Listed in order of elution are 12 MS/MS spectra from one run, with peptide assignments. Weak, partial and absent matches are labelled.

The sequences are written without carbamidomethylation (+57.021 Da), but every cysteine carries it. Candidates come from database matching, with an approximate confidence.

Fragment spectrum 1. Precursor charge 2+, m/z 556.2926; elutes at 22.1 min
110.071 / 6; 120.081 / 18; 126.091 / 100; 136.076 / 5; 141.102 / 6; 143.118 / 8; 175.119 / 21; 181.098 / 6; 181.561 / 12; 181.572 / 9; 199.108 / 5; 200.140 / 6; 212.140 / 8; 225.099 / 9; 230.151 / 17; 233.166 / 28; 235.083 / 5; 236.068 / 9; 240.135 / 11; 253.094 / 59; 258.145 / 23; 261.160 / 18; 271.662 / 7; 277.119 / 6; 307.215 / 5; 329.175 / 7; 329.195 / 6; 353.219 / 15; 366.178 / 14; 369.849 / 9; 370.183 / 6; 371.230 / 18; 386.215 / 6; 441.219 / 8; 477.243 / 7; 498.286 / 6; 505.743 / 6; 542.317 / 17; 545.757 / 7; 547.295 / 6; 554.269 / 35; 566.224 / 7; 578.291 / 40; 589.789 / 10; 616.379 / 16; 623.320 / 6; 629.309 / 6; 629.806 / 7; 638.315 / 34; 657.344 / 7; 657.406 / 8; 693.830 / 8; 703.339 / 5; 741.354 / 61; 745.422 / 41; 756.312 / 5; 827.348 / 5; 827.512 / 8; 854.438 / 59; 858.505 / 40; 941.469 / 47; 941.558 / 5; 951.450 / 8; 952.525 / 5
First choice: K(ac)SLYTNTSR (prob. 0.99)
Peak assignments: 126.091 immonium K(ac)-NH3, 741.354 y6+, 854.438 y7+, 941.469 y8+, 578.291 y5+, 258.145 b2+, 175.119 y1+, 371.230 b3+, 230.151 a2+, 353.219 b3-H2O+, 240.135 b2-H2O+, 143.118 a1+, 477.243 y4+, 136.076 immonium Y

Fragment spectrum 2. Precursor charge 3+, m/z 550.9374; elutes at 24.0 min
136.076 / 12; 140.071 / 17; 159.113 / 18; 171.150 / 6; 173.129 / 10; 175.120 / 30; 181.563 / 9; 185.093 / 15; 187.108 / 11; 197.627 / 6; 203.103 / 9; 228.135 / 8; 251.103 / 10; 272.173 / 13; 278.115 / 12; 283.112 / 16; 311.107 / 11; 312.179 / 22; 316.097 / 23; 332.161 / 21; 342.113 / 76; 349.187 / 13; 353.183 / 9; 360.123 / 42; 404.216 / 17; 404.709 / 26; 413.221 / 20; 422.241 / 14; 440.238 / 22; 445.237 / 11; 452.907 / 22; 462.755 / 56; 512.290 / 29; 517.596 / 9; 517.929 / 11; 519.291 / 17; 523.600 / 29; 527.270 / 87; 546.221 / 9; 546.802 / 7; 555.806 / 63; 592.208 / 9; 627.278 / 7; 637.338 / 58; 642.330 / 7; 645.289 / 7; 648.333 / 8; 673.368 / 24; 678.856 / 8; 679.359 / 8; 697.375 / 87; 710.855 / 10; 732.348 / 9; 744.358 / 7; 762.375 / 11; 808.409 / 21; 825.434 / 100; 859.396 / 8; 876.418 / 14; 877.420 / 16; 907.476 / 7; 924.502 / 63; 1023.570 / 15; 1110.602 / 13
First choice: ETM(ox)YSVVQK(ac)SQHR (prob. 0.99)
Peak assignments: 825.434 y6+, 697.375 y5+, 527.270 y4+, 924.502 y7+, 555.806 y9++, 637.338 y10++, 462.755 y7++, 360.123 b3-H2O+, 175.120 y1+, 512.290 y8++, 404.709 y6-NH3++, 440.238 y3+, 312.179 y2+, 808.409 y6-NH3+, 413.221 y6++, 159.113 int(SV-CO), 404.216 y6-H2O++, 283.112 int(M(ox)Y-CO), 1023.570 y8+, 1110.602 y9+, 349.187 y5++, 136.076 immonium Y, 187.108 int(SV), 311.107 int(M(ox)Y), 251.103 int(YS), 710.855 y11++, 203.103 a2+, 679.359 y5-H2O+, 228.135 int(VQ), 678.856 y11-CH4SO++, 907.476 y7-NH3+, 546.802 y9-H2O++

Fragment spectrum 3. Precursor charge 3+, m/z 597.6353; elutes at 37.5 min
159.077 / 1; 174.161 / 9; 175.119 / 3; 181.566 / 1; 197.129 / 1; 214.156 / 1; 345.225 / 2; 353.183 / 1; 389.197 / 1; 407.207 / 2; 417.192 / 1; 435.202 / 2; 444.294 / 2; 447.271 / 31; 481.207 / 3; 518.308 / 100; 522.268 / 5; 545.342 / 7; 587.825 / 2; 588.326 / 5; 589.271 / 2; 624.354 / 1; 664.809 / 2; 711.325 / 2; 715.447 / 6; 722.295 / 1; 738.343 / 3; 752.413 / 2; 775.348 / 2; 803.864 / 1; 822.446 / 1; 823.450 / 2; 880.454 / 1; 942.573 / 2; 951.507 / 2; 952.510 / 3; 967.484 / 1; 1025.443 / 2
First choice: MHSAGK(ac)GISSSAIPYSR (prob. 0.80); (ac)-MHSAGKGISSSAIPYSR (prob. 0.10)
Localization is not certain.
Peak assignments (best match): 522.268 y4+, 175.119 y1+, 407.207 y3-H2O+, 711.325 b7+, 880.454 y8+, 967.484 y9+

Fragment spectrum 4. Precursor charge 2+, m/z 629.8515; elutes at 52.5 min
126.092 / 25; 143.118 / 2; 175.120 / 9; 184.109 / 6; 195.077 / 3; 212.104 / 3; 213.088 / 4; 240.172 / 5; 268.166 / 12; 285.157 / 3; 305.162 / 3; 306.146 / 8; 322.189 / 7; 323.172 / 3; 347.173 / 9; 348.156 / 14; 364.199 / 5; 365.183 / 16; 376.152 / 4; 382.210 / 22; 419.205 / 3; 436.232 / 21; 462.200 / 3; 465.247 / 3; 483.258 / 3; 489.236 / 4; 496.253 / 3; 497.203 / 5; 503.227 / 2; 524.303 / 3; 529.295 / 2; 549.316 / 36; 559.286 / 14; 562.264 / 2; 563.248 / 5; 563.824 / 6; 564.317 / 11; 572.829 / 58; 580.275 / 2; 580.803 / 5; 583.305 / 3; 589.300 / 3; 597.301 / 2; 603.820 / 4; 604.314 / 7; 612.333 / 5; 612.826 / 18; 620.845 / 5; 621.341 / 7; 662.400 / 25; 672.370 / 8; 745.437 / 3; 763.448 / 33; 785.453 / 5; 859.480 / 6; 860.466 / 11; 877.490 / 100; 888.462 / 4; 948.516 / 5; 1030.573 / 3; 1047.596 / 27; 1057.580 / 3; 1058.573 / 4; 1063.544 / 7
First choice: NPK(ac)NTIINFR (prob. 0.99)
Peak assignments: 877.490 y7+, 572.829 y9++, 549.316 y4+, 763.448 y6+, 1047.596 y8+, 662.400 y5+, 126.092 immonium K(ac)-NH3, 382.210 b3+, 436.232 y3+, 365.183 b3-NH3+, 268.166 int(PK(ac)), 564.317 y9-NH3++, 860.466 y7-NH3+, 175.120 y1+, 322.189 y2+, 621.341 precursor-NH3++, 859.480 y7-H2O+, 563.824 y9-H2O++, 184.109 a2+, 364.199 b3-H2O+, 240.172 int(PK(ac)-CO), 620.845 precursor-H2O++, 195.077 b2-NH3+, 419.205 y3-NH3+, 285.157 int(K(ac)N), 212.104 b2+, 1030.573 y8-NH3+, 524.303 y8++, 496.253 b4+, 745.437 y6-H2O+, 483.258 int(PK(ac)NT), 305.162 y2-NH3+, 597.301 b5+, 143.118 immonium K(ac), 580.275 b5-NH3+
Another precursor seems to contribute: VPDYLLPESAR (2+), giving 559.286 y5+, 672.370 y6+, 785.453 y7+, 948.516 y8+, 1063.544 y9+

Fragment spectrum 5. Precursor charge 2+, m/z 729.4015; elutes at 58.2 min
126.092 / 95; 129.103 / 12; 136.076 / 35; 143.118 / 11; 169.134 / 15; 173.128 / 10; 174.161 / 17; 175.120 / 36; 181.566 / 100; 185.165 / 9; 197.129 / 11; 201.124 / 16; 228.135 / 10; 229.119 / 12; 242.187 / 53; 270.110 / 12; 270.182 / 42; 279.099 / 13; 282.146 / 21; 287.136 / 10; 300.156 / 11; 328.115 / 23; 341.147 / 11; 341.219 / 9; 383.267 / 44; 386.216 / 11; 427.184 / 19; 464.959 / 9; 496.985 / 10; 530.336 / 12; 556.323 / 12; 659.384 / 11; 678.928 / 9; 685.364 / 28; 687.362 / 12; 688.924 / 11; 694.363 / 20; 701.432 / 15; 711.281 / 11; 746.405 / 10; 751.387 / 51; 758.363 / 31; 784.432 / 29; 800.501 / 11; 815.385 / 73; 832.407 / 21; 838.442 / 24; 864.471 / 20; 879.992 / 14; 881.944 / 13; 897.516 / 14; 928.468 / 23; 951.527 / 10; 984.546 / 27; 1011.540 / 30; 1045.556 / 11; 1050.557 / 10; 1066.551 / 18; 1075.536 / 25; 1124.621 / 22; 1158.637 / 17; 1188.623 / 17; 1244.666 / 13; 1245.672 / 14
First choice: K(ac)VIFIGPPGNAM(ox)R (prob. 0.98)
Peak assignments: 126.092 immonium K(ac)-NH3, 815.385 y8+, 242.187 a2+, 751.387 y8-CH4SO+, 383.267 b3+, 270.182 b2+, 175.120 y1+, 758.363 y7+, 1011.540 y10-CH4SO+, 1075.536 y10+, 928.468 y9+, 1124.621 y11-CH4SO+, 864.471 y9-CH4SO+, 694.363 y7-CH4SO+, 1188.623 y11+, 530.336 b4+, 143.118 a1+

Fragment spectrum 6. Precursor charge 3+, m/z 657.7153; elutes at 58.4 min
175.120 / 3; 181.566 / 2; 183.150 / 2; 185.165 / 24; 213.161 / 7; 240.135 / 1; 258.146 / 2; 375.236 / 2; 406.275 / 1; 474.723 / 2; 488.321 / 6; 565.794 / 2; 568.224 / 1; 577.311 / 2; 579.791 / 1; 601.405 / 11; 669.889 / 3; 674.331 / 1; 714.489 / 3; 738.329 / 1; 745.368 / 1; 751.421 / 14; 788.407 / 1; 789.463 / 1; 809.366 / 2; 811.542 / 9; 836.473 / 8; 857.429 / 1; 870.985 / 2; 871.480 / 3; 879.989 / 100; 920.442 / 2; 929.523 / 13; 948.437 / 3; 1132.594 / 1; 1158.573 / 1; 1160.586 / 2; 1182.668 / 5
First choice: LVSK(ac)YRPNCPIILVTR (prob. 0.99)
Peak assignments: 879.989 y14++, 185.165 a2+, 751.421 y12++, 929.523 y15++, 601.405 y5+, 811.542 y7+, 836.473 y13++, 213.161 b2+, 488.321 y4+, 1182.668 y10+, 871.480 y14-NH3++, 669.889 y11++, 175.120 y1+, 714.489 y6+, 258.146 int(SK(ac)), 375.236 y3+, 1160.586 b9+, 577.311 int(SK(ac)YR), 870.985 y14-H2O++, 406.275 y7++, 789.463 b6+, 240.135 int(SK(ac)-H2O), 1132.594 a9+

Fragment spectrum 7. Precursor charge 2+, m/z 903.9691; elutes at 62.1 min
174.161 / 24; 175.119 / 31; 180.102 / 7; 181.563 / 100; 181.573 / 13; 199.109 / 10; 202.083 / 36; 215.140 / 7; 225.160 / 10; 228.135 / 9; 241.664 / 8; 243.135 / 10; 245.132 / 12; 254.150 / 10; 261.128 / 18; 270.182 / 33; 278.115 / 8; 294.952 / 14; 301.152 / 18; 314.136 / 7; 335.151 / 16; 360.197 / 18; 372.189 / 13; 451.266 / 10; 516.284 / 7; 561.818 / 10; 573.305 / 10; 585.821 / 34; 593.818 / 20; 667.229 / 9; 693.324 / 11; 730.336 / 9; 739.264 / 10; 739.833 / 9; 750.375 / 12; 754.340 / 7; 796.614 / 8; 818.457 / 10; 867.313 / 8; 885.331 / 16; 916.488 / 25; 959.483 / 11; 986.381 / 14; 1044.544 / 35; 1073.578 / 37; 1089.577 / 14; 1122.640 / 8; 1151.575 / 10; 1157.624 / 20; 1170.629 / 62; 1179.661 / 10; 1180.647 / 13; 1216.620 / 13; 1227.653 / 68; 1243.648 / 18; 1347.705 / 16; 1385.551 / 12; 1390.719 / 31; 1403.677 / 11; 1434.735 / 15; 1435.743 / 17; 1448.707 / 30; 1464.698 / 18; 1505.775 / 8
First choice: GVLM(ox)YGPPGTGK(ac)TLMAR (prob. 0.99)
Peak assignments: 1227.653 y12+, 1170.629 y11+, 1073.578 y10+, 585.821 y11++, 270.182 b3+, 175.119 y1+, 1390.719 y13+, 360.197 int(VLM(ox)), 573.305 b6-CH4SO+, 818.457 y7+, 516.284 b5-CH4SO+

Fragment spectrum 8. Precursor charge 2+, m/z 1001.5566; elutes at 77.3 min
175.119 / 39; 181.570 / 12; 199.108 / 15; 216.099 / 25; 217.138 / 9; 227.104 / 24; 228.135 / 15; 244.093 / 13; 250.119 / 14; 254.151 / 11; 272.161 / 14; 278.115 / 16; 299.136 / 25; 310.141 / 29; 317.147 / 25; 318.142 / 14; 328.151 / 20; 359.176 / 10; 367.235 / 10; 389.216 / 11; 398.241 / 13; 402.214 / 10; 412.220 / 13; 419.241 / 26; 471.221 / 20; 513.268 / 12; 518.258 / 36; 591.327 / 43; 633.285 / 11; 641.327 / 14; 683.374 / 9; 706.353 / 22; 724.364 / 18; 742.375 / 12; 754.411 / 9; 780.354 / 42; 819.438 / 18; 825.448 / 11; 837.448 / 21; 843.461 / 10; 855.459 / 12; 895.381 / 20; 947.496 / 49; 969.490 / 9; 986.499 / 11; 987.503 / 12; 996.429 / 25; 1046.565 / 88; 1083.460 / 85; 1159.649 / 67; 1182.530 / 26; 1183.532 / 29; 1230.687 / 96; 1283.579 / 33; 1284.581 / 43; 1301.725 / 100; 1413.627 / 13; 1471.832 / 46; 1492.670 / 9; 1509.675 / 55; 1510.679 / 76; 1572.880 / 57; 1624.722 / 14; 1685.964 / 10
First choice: TNTLTK(ac)AAIVQIDATPFR (prob. 0.99)
Peak assignments: 1301.725 y12+, 1230.687 y11+, 1046.565 y9+, 1159.649 y10+, 1572.880 y14+, 947.496 y8+, 1471.832 y13+, 591.327 y5+, 175.119 y1+, 419.241 y3+, 317.147 b3+, 216.099 b2+, 299.136 b3-H2O+, 706.353 y6+, 819.438 y7+, 199.108 int(TP), 228.135 int(VQ), 272.161 int(TK(ac)), 412.220 b4-H2O+, 513.268 b5-H2O+, 825.448 b8-H2O+, 254.151 int(TK(ac)-H2O), 1685.964 y15+, 843.461 b8+, 402.214 y3-NH3+, 683.374 b6-H2O+, 754.411 b7-H2O+

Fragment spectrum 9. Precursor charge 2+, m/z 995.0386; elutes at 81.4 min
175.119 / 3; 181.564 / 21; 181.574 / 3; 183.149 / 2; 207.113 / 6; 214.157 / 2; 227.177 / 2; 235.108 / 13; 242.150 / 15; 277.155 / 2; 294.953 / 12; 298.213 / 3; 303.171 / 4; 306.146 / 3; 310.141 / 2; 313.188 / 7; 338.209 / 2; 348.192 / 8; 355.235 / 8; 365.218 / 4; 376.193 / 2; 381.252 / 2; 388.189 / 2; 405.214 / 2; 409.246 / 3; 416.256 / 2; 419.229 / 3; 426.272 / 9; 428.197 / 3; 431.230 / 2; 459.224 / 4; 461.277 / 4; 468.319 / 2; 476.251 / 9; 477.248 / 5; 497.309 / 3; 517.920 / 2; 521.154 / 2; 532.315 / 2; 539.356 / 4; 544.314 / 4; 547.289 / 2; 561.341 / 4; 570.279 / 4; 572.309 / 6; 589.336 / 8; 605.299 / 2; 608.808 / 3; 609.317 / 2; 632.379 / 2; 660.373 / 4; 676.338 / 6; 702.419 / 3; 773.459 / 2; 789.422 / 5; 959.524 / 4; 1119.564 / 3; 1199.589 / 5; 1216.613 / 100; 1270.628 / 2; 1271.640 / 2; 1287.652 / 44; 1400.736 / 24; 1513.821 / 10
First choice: YALQLLAPCGILAQTSNR (prob. 0.99)
Peak assignments: 1216.613 y11+, 1287.652 y12+, 1400.736 y13+, 242.150 int(LQ), 235.108 b2+, 1513.821 y14+, 426.272 int(ALQL), 476.251 b4+, 348.192 b3+, 589.336 b5+, 355.235 int(LQL), 313.188 int(ALQ), 676.338 y6+, 207.113 a2+, 572.309 b5-NH3+, 789.422 y7+, 1199.589 y11-NH3+, 959.524 y9+, 561.341 a5+, 459.224 b4-NH3+, 1119.564 y10+, 175.119 y1+, 702.419 b6+, 608.808 y11++, 298.213 int(LLA), 428.197 int(PCGI), 376.193 y3+, 605.299 y5+, 214.157 int(LQ-CO), 1271.640 y12-NH3+ isotope, 1270.628 y12-NH3+, 468.319 int(LQLL), 773.459 b7+, 227.177 int(LL)

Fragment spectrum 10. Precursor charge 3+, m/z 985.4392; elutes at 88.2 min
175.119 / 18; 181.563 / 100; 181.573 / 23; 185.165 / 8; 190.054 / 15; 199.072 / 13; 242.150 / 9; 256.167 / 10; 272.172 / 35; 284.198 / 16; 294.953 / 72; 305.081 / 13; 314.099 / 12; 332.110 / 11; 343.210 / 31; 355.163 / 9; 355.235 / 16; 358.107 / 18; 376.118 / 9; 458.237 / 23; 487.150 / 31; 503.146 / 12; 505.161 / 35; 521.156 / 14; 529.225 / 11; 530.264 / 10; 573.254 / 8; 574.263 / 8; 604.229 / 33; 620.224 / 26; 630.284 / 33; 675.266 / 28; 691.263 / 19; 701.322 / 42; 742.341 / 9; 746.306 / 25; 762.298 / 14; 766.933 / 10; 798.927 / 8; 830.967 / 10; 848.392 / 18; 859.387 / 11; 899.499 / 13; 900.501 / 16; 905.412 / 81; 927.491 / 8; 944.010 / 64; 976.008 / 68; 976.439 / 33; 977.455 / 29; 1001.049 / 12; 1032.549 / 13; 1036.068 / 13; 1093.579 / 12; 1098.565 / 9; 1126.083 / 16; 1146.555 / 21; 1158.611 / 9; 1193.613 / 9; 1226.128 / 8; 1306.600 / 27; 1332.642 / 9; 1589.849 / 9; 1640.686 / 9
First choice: (ac)-MDSEVAALVIDNGSGM(ox)CK(ac)AGFAGDDAPR (prob. 0.99)
Peak assignments: 905.412 y9+, 701.322 y7+, 272.172 y2+, 505.161 b4+, 630.284 y6+, 604.229 b5+, 487.150 b4-H2O+, 343.210 y3+, 675.266 b6+, 746.306 b7+, 458.237 y4+, 1146.555 y11+, 848.392 y8+, 358.107 b3-H2O+, 175.119 y1+, 284.198 int(ALV), 355.235 int(VAAL), 314.099 int(DSE-H2O), 332.110 int(DSE), 859.387 b8+, 256.167 int(AAL), 242.150 int(K(ac)A), 376.118 b3+

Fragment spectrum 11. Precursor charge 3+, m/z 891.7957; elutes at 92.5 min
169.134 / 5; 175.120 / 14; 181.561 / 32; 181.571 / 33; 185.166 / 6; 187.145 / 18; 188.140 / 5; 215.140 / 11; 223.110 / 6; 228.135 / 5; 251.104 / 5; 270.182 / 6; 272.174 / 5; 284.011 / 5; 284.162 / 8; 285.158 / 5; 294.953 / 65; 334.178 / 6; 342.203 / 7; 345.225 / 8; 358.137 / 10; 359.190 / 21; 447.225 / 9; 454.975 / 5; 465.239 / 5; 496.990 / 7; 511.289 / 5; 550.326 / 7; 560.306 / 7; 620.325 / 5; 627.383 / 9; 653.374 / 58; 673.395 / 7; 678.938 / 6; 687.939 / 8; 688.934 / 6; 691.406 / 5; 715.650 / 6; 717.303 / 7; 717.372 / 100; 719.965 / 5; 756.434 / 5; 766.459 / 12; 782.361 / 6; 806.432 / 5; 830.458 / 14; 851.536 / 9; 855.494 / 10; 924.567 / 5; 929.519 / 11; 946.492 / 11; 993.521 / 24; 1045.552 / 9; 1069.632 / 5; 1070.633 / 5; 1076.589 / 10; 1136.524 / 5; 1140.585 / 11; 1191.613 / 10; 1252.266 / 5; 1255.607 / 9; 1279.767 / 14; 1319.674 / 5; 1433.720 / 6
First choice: TLSYLLDGTVLNQDFYIPM(ox)QGIR (prob. 0.99)
Peak assignments: 717.372 y6+, 653.374 y6-CH4SO+, 993.521 y8+, 359.190 y6++, 187.145 a2+, 830.458 y7+, 175.120 y1+, 766.459 y7-CH4SO+, 946.492 b9-H2O+, 215.140 b2+, 1140.585 y9+, 929.519 y8-CH4SO+, 1191.613 y10-CH4SO+, 1076.589 y9-CH4SO+, 358.137 int(NQD), 1045.552 b10-H2O+, 447.225 b4-H2O+, 1255.607 y10+, 345.225 y3+, 284.162 b3-H2O+, 342.203 int(LLD), 673.395 b6-H2O+, 560.306 b5-H2O+, 1433.720 y12-CH4SO+, 1319.674 y11-CH4SO+, 806.432 b7+, 620.325 y5+, 691.406 b6+, 465.239 b4+

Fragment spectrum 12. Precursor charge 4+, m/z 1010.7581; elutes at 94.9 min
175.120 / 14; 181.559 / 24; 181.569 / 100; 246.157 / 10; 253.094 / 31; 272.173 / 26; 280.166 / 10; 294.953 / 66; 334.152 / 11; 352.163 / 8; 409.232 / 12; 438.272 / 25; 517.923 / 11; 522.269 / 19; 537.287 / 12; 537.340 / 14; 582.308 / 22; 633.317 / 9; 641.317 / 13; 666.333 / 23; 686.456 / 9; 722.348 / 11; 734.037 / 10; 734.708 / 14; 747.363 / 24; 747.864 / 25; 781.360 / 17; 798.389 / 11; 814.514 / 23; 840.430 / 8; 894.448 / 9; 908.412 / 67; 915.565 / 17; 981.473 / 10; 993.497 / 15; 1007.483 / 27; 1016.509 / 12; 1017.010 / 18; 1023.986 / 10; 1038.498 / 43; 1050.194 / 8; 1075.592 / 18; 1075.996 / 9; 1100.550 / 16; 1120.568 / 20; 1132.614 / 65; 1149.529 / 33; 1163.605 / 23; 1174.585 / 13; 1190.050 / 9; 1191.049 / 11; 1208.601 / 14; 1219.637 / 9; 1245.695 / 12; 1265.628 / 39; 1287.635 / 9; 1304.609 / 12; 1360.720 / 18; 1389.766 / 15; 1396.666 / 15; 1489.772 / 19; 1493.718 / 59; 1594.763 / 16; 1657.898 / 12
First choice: GPNGAAVGVGAQHSQDFSPWYGSIPGLK(ac)VLVPYSAEDAR (prob. 0.60)
Peak assignments: 908.412 y8+, 1265.628 b37+++, 1007.483 y9+, 666.333 b15++, 1120.568 y10+, 175.120 y1+, 246.157 y2+, 1219.637 y11+

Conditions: The origin of the sample is Saccharomyces cerevisiae. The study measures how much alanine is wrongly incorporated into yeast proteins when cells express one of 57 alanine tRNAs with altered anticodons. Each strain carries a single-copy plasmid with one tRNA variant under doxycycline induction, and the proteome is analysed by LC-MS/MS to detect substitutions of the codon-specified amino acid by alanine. Sample conditions: material: cells; medium: medium lacking leucine and uracil. Peptides were produced with trypsin as the protease. Spectra from Orbitrap Eclipse, fragmentation method HCD.